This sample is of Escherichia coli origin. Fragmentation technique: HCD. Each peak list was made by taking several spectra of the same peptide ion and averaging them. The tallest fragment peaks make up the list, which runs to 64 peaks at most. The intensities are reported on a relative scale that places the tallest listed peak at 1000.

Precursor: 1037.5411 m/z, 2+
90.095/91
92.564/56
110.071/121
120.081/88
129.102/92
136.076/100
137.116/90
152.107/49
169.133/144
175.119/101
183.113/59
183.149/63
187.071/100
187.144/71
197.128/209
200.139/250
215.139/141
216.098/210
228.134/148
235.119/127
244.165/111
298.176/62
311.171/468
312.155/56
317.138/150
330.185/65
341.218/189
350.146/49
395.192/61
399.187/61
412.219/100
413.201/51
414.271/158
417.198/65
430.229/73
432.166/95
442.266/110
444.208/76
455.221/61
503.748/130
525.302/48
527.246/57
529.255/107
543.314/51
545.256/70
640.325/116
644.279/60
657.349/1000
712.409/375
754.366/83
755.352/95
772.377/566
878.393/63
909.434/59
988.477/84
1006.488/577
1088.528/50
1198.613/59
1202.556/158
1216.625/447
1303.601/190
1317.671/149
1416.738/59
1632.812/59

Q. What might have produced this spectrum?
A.
  ITNITDVTPIPHN[Deamidated]GCRPPK (prob. 99%)

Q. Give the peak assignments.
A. y_6 (657.349) | y_9 (1006.488) | y_7 (772.377) | b_3-H2O (311.171) | y_11 (1216.625) | internal NI-CO (200.139) | internal TN (216.098) | b_2-H2O (197.128) | y_3 (341.218) | a_4 (414.271) | internal GCR (317.138) | y_12 (1317.671) | internal NI (228.134) | b_2 (215.139) | y_9 2+ (503.748) | internal PH (235.119) | Imm-H (110.071) | b_6-H2O (640.325) | y_2 (244.165) | b_4 (442.266) | y_7-NH3 (755.352) | internal N[Deamidated]GCR (432.166) | y_1-H2O (129.102) | internal NITD (444.208) | internal TNIT (430.229) | a_2 (187.144) | internal TDVT (417.198) | internal VTP (298.176) | y_8 (909.434) | y_15 (1632.812) | y_13 (1416.738) | b_3-NH3 (312.155) | internal DVTP (413.201) | b_5 (543.314) | internal PHN[Deamidated] (350.146) | b_5-H2O (525.302)

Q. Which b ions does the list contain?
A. b2, b4 and b5.

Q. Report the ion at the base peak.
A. m/z 657.349 = y_6; the last 6 residues (GCRPPK), charge 1+.

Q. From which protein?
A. Small ribosomal subunit protein uS11 (rpsK, P0A7R9), residues 107 to 125.

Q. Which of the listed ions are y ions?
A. y2, y3, y6, y7, y8, y9, y11, y12, y13 and y15.